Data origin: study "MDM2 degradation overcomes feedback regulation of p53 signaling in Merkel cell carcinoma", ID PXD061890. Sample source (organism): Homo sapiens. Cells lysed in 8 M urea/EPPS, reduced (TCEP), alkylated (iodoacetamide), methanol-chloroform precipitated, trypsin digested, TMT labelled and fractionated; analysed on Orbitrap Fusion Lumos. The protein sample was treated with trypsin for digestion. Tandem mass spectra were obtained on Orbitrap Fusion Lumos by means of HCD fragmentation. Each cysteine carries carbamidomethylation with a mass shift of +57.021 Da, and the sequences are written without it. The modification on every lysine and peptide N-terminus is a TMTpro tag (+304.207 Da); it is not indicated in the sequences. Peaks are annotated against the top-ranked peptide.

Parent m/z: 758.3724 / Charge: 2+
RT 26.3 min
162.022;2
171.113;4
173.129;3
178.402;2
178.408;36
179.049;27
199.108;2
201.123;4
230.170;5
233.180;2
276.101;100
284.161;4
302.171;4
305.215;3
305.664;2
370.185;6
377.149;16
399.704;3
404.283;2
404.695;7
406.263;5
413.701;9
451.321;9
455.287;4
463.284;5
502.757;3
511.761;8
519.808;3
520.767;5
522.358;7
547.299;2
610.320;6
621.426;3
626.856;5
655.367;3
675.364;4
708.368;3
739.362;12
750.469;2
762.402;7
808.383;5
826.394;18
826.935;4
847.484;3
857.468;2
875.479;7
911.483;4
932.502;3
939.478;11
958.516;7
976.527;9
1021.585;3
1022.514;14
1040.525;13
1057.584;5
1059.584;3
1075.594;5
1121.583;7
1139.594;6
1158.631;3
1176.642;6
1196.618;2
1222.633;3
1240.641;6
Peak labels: y1+ +C = 179.049, y2+ +P = 276.101, y3+ +T = 377.149, b1+ +T = 406.263, b2+ +G = 463.284, b3+ +M(+15.99) = 610.320, b4+ +E = 739.362, b5+ +S = 826.394, b6+ +L = 939.478, b7+ +T = 1040.525, b8+ +V = 1139.594, b9+ +T = 1240.641, b4-CH4SO+ = 675.364, b5-H2O+ = 808.383, b6-CH4SO+ = 875.479, b7-CH4SO+ = 976.527, b7-H2O+ = 1022.514, b8-CH4SO+ = 1075.594, b8-H2O+ = 1121.583, b9-CH4SO+ = 1176.642, b9-H2O+ = 1222.633, a6+ = 911.483, internal TP-CO = 171.113, internal SL-CO = 173.129, internal TP = 199.108, internal SL = 201.123, internal SLT-H2O = 284.161, internal SLT = 302.171, whole tag = 305.215
Proposed peptides:
1) TGM(+15.99)ESLTVTPC: 99%
Modifications: oxidation on M3 | Chemical formula: C56[13C]7H107N13[15N]2O23S2 | Matched intensity: 64% | Backbone bonds with an ion: 10 of 10 | Precursor neutral mass: 1514.730 Da | Residues the ladder does not order: none